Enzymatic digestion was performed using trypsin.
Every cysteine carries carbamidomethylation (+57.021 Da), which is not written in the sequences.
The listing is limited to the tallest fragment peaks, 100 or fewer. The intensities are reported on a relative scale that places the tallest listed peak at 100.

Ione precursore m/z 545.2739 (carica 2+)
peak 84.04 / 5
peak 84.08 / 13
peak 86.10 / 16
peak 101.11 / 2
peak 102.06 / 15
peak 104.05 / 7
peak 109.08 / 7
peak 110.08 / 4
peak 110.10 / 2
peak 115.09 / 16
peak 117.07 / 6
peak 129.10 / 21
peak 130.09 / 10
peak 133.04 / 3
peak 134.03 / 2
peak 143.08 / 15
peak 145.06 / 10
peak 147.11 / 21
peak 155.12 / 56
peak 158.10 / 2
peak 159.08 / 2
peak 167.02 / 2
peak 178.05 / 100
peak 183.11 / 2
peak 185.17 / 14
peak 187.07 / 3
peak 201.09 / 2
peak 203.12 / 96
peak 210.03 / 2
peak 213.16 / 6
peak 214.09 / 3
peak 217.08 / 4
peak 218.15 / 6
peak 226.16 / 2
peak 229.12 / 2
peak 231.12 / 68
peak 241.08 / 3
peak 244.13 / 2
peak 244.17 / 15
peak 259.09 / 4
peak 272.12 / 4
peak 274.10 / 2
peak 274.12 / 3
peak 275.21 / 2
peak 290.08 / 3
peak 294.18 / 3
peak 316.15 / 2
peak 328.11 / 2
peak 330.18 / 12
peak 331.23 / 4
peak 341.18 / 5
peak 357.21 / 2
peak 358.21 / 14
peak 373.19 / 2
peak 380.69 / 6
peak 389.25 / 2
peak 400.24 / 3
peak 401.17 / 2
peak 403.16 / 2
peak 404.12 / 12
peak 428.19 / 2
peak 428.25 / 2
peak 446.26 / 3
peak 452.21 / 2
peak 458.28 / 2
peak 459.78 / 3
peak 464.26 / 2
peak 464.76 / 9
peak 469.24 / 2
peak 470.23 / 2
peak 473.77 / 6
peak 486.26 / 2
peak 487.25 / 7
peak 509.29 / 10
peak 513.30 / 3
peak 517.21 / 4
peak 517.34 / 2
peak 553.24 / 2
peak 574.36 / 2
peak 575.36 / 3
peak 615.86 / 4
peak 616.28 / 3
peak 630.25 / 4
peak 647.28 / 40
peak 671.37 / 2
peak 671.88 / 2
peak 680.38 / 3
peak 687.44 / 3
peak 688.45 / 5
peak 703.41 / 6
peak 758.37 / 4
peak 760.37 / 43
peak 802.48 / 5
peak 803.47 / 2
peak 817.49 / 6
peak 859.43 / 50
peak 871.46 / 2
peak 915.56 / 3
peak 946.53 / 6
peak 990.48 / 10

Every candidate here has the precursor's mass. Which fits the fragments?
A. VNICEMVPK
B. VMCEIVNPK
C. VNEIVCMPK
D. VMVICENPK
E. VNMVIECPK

VMVICENPK, candidate D. b and y ions that find a matching peak: 4 for A, 6 for B, 3 for C, 12 for D and 3 for E.

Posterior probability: 0.99
Peak annotations:
mz,ion
84.04,immonium E-H2O
84.08,immonium K-NH3
86.10,immonium L/I
101.11,immonium K
102.06,immonium E
104.05,immonium M
129.10,y1-H2O
130.09,y1-NH3
133.04,immonium C(cam)
147.11,y1
185.17,internal VI-CO
203.12,a2
213.16,internal VI
226.16,y2-H2O
231.12,b2
244.13,y4++
244.17,y2
274.12,internal IC
290.08,internal CE
330.18,b3
341.18,y3-NH3
358.21,y3
373.19,internal VIC
380.69,y6++
403.16,internal ICE
404.12,internal CEN
469.24,y4-H2O
470.23,y4-NH3
487.25,y4
517.21,internal ICEN
630.25,y5-NH3
647.28,y5
760.37,y6
859.43,y7
990.48,y8
Further peaks fit a co-eluting peptide: SGEESEVLVADKNKK, 3+, precursor 544.95. Ions: b2 145.06, y2 275.21, y3 389.25, y4 517.34, y6 703.41, y7 802.48